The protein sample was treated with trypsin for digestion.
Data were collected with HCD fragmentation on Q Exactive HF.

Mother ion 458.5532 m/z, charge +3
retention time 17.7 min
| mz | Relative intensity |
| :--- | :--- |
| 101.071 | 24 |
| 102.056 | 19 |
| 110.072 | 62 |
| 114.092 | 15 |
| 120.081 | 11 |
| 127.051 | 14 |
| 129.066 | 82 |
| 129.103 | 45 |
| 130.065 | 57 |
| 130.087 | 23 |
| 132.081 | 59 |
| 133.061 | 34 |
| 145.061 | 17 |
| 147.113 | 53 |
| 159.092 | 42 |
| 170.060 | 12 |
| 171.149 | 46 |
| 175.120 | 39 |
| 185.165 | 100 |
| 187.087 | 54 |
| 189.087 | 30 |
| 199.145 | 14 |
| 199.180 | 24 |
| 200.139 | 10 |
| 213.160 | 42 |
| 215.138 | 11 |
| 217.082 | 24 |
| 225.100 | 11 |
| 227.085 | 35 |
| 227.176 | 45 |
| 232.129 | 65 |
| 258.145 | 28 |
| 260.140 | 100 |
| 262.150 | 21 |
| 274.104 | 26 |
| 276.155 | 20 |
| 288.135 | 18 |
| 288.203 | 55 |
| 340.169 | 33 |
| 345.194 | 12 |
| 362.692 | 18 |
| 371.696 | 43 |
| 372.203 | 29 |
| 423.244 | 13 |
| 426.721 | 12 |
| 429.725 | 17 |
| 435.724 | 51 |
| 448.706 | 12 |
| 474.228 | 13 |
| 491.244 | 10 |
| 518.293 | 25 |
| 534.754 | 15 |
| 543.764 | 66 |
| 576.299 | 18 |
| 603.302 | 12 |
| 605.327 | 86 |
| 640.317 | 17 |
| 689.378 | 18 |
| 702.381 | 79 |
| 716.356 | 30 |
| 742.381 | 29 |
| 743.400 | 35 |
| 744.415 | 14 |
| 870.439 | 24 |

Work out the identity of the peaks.
260.14 a2 | 605.33 y5 | 543.76 y10++ | 110.07 H immonium | 288.20 y2 | 435.72 y8++ | 371.70 y6++ | 159.09 W immonium | 175.12 y1 | 742.38 y6 | 274.10 int(SEG) | 518.29 y4 | 870.44 y8 | 102.06 E immonium | 288.14 b2 | 362.69 y6-H2O++ | 534.75 y10-H2O++ | 426.72 y8-H2O++ | 491.24 y9-H2O++

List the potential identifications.
TWSEGAHSTEIR, 99%

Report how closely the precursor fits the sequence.
The calculated m/z is 458.5530, so the error is +0.5 ppm.

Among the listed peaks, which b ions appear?
b2.

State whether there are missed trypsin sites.
None.

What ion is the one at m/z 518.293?
The ion at m/z 518.293 is y4, corresponding to the last 4 residues (TEIR), charge 1+.